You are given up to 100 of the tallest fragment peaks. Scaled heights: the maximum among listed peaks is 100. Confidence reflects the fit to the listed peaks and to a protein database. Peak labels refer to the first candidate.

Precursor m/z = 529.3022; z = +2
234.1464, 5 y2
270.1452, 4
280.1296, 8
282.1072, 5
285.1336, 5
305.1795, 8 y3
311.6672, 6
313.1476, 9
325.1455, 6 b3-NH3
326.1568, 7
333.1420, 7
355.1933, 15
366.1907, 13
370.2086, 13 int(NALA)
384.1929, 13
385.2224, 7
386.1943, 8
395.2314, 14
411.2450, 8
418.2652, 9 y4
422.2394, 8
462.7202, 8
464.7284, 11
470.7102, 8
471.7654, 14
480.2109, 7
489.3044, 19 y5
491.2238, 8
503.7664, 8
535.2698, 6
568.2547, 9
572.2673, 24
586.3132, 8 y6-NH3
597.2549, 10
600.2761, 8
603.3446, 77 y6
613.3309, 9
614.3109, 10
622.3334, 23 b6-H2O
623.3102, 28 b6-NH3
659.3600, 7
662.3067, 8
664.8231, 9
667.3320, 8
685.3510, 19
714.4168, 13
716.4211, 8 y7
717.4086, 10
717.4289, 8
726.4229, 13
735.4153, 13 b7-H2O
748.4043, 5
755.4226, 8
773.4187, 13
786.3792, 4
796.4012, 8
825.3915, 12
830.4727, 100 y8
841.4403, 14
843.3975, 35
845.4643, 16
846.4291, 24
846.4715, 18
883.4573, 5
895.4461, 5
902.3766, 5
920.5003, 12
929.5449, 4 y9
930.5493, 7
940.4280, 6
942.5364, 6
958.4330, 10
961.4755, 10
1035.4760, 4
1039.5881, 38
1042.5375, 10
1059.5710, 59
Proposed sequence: QVNINALASK, near certain
Calculated monoisotopic mass: 1056.5928 Da
Precursor error: -2.7 ppm
Intensity explained: 31%
Species: Homo sapiens
Specificity: one end was not made by the enzyme
Residues the ladder does not order: S9-K10

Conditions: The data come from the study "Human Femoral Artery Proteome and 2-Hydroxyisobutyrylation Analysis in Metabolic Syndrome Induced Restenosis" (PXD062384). The sample was obtained from Homo sapiens. The proteins had been digested by trypsin. Spectra were acquired on timsTOF Pro. The software merged each recognised isotope cluster into one peak at charge 1.